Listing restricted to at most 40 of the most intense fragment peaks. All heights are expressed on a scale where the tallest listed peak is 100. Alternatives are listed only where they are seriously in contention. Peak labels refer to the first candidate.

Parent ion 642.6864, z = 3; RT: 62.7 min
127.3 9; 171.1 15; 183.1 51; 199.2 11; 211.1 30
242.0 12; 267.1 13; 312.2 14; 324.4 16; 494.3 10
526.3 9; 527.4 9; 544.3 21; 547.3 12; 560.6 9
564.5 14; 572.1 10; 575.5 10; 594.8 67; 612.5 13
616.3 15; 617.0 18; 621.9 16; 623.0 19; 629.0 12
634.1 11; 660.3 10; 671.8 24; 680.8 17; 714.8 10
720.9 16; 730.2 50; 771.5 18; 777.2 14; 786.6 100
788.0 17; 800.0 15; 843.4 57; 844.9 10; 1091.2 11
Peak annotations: no assignments
Possible sequences: unknown
Neutral mass: 1925.037 Da

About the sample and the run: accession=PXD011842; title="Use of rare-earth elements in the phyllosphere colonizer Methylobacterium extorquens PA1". Species sampled: Methylorubrum extorquens PA1. Recorded for this sample: strain: PA1; material: bacterial cells. Digest: trypsin. Note that the data were acquired on Orbitrap Fusion with HCD fragmentation. MS2 resolution: low (0.5 m/z tolerance).